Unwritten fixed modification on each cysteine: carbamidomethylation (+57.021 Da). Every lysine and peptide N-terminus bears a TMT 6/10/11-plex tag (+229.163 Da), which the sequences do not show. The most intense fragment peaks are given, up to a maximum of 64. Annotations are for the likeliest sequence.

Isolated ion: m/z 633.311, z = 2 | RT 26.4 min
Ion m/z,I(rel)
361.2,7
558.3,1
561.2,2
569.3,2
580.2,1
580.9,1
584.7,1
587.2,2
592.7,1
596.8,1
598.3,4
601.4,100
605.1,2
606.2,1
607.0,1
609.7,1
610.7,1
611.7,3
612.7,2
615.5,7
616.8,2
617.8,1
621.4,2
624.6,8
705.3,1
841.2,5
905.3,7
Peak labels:
mz,ion
361.2,y2 +WR
905.3,b6
624.6,precursor-H2O++
Assignment: AQM(ox)EAEWR
P(correct): 90%
Next best: none in contention
Molecular formula: C51[13C]4H85N14[15N]O17S
Theoretical neutral mass: 1264.6073 Da
Explained intensity: 13%
Backbone bonds with an ion: 1 of 7
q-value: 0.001
Order taken from the database: A1-E6, W7-R8

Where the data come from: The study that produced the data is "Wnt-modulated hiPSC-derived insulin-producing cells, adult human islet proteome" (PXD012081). Organism(s): Homo sapiens. Recorded for this sample: run type: fraction series; material: hiPSC-derived pancreatic endocrine cells and adult pancreatic islets (mixed in TMT pool); extract: basic pH reversed-phase peptide fraction. The protease used was trypsin. MS/MS on Orbitrap Fusion, fragmentation by CID. Fragment tolerance: 0.5 m/z.